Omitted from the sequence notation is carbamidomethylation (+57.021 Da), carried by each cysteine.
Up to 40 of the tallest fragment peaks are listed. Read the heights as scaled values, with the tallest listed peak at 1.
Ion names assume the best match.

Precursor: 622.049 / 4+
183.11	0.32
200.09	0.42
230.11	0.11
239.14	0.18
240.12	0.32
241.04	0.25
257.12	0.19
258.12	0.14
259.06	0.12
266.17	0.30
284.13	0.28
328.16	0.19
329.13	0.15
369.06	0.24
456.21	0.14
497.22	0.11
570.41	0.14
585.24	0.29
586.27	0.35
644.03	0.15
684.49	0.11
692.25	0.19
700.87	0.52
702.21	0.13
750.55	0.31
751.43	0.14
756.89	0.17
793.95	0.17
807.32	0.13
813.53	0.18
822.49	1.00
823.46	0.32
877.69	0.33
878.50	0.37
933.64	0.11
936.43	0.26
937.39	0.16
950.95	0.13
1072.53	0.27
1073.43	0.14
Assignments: 183.11: b2-NH3; 200.09: b2; 266.17: y2-H2O; 284.13: y2; 328.16: b3; 456.21: b4; 585.24: b5; 586.27: y9++; 644.03: y10++; 700.87: y11++; 750.55: y12++; 793.95: y13++; 807.32: y6; 813.53: y14-H2O++; 822.49: y14++; 936.43: y7; 937.39: y7 13C; 950.95: y16++; 1072.53: y8; 1073.43: y8 13C
Rank 1: AQQQEEQGSVNDVK[Label:13C(6)15N(2)]EEEK[Label:13C(6)15N(2)]EEK[Label:13C(6)15N(2)]
Match probability: 99%
Modified residues: a heavy SILAC label on K14, a heavy SILAC label on K18 and a heavy SILAC label on K21
Molecular formula: C81[13C]18H161N23[15N]6O44
Explained intensity: 60%
Bonds covered: 14 of 20
Species: Homo sapiens
Precursor neutral mass: 2484.167 Da

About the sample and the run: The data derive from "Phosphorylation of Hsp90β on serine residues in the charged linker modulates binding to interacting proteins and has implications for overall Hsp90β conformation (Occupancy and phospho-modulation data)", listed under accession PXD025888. The biological source of the sample is Homo sapiens. These spectra were measured on Orbitrap Fusion. Fragment tolerance: 0.5 m/z.